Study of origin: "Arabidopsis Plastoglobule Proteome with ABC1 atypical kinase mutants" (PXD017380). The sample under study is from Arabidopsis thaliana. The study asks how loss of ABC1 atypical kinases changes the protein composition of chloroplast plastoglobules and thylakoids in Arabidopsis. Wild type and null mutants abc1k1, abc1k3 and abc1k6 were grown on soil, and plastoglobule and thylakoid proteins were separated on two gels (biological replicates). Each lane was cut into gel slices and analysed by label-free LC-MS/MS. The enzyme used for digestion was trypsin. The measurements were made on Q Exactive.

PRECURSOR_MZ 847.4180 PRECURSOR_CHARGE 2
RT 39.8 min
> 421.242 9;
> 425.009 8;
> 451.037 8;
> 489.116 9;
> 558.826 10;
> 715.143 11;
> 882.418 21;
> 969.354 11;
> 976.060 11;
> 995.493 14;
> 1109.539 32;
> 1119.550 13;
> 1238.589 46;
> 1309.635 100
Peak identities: {"y(6)": 882.42, "y(7)": 995.49, "y(8)": 1109.54, "y(9)": 1238.59, "y(10)": 1309.64}
Likeliest peptide: VDGIAENLNW(diox)EVFR
Conf.: speculative, 35%
Measured neutral mass: 1692.821 Da